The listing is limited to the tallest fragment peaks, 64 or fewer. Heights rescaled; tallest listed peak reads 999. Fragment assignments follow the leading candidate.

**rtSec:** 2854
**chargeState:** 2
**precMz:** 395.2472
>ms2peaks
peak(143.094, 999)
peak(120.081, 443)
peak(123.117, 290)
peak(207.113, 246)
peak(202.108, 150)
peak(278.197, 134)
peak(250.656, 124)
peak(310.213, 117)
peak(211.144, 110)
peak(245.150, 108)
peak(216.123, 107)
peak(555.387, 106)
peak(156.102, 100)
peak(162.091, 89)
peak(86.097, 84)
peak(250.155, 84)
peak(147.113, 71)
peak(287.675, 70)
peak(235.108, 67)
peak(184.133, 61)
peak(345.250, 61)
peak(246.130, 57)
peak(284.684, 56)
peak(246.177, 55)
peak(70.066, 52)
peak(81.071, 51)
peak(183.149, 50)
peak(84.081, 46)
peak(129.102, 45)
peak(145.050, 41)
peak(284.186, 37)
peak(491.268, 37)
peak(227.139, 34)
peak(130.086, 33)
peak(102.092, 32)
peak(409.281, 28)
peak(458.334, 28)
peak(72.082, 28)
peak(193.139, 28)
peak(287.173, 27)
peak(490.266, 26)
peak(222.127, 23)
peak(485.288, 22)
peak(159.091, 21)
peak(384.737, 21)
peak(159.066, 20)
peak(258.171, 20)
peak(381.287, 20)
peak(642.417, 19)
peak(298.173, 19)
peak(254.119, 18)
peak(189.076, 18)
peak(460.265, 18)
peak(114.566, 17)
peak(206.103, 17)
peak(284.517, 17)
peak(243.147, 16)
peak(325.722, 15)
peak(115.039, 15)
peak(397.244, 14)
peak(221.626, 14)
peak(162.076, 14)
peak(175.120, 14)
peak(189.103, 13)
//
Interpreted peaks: 147.113 (y1) | 345.250 (y3) | 458.334 (y4) | 555.387 (y5) | 278.197 (y5^2) | 642.417 (y6) | 235.108 (b2) | 129.102 (y1-H2O) | 130.086 (y1-NH3) | 207.113 (a2) | 310.213 (internal PLV) | 397.244 (internal SPLV) | 409.281 (internal PLVV) | 70.066 (imm(P)) | 72.082 (imm(V)) | 84.081 (imm(K-NH3)) | 86.097 (imm(L/I)) | 120.081 (imm(F))
Top candidate: FSPLVVK, high
Bonds covered: 5 of 6; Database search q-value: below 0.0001; Source protein: Uncharacterized protein (Esi_0090_0052, D8LTY0); Taxon: Ectocarpus siliculosus; Measured neutral mass: 788.480 Da; Residues whose order the peaks leave open: none

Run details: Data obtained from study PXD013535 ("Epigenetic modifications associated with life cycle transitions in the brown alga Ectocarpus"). Sampled organism(s): Ectocarpus siliculosus. Digested with trypsin. MS instrument: Q Exactive HF-X | fragmentation: HCD.